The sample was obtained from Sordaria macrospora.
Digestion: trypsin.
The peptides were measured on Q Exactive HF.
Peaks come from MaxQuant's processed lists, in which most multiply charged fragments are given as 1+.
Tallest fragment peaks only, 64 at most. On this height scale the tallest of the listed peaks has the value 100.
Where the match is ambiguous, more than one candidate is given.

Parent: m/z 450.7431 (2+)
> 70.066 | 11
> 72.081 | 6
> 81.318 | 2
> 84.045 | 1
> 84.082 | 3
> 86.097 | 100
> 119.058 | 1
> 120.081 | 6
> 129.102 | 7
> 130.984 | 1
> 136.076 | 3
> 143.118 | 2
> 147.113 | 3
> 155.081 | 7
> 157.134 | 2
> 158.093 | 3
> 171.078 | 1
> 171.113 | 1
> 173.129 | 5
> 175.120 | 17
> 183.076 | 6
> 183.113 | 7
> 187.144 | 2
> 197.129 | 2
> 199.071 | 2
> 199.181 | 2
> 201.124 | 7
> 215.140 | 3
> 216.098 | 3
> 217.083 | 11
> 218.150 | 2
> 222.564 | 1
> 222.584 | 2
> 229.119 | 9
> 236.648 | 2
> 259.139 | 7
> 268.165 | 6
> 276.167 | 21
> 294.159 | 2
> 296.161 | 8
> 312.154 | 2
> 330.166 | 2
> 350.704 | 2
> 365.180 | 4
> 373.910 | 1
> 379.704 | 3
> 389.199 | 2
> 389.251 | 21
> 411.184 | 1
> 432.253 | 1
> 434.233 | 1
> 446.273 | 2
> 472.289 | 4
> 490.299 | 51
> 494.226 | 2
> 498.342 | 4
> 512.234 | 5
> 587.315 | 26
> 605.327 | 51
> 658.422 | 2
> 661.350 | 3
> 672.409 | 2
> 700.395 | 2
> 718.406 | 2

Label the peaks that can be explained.
175.120 y1, 276.167 y2, 389.251 y3, 490.299 y4, 605.327 y5, 718.406 y6, 183.076 b2, 296.161 b3, 411.184 b4, 512.234 b5, 158.093 y1-NH3, 259.139 y2-NH3, 472.289 y4-H2O, 236.648 y4-H2O²⁺, 587.315 y5-H2O, 294.159 y5-H2O²⁺, 700.395 y6-H2O, 350.704 y6-H2O²⁺, 494.226 b5-H2O, 84.045 a1, 155.081 a2, 268.165 a3, 187.144 internal TL-CO, 197.129 internal TL-H2O, 199.071 internal DT-H2O, 201.124 internal LD-CO, 215.140 internal TL, 217.083 internal DT, 229.119 internal LD, 312.154 internal LDT-H2O, 330.166 internal LDT, 86.097 Imm-L/I

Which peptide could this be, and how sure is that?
{"[-17.0265]-QALDTLTR": 0.99}

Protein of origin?
Elongation factor 3 (SMACR_03040, A0A8S8ZNZ7), residues 318 to 325.

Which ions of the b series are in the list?
b2, b3, b4 and b5.

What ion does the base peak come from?
The m/z 86.097 peak is Imm-L/I, meaning the immonium ion of leucine or isoleucine.